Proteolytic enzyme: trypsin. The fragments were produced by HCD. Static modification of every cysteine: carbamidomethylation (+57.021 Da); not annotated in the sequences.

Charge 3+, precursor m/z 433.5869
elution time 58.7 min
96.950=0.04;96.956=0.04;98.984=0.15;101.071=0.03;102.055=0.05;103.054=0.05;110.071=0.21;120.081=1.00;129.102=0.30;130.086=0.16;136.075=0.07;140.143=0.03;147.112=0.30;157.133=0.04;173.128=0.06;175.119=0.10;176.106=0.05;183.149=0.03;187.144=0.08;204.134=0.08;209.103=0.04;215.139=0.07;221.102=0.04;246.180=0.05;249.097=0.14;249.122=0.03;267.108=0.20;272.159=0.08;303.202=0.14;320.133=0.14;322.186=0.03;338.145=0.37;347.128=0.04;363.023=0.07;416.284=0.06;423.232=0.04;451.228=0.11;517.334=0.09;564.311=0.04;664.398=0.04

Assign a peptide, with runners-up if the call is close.
EHALLAFTLGVK, very high, 99%

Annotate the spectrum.
147.112 y1
246.180 y2
303.202 y3
416.284 y4
517.334 y5
664.398 y6
267.108 b2
338.145 b3
451.228 b4
564.311 b5
129.102 y1-18
130.086 y1-17
249.097 b2-18
320.133 b3-18
102.055 a1
423.232 a4
187.144 TL-28 internal
209.103 HA internal
215.139 TL internal
249.122 FT internal
272.159 TLG internal
322.186 HAL internal
110.071 imm H
120.081 imm F

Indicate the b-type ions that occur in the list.
b2, b3, b4 and b5.

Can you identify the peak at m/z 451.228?
m/z: 451.228 | Ion: b4 | Description: the first 4 residues (EHAL), charge 1+

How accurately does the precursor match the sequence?
Taking 433.5871 as the calculated m/z, the error equals -0.4 ppm.